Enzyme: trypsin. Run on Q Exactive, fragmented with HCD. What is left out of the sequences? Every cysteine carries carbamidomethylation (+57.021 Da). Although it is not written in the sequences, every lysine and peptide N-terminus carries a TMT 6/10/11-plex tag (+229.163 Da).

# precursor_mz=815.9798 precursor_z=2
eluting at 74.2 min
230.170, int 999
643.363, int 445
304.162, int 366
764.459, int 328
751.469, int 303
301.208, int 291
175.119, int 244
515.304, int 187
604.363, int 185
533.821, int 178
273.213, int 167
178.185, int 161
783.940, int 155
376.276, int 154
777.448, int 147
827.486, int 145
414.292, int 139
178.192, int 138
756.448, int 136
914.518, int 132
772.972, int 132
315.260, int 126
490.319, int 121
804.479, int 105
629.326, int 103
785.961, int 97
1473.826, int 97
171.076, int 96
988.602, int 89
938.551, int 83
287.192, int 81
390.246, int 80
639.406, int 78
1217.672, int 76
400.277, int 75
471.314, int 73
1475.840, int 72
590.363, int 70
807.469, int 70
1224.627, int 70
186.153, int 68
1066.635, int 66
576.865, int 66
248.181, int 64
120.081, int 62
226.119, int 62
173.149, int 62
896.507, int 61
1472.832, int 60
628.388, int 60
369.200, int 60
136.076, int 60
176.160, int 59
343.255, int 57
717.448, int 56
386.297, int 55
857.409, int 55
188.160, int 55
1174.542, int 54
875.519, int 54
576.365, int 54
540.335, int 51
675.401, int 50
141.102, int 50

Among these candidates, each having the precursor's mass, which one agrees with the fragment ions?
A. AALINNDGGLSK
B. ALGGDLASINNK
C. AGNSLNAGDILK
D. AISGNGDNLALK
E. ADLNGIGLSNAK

B, ALGGDLASINNK.

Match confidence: confident, 99%
Fragment matches: {"230.17": "whole tag", "273.21": "a1+", "301.21": "b1+", "376.28": "y1+", "386.30": "a2+", "414.29": "b2+", "471.31": "b3+", "490.32": "y2+", "604.36": "y3+", "643.36": "b5+", "717.45": "y4+", "756.45": "b6+", "804.48": "y5+", "807.47": "precursor-NH3++", "827.49": "b7+", "875.52": "y6+", "896.51": "b8-H2O+", "914.52": "b8+", "988.60": "y7+", "1217.67": "y10+"}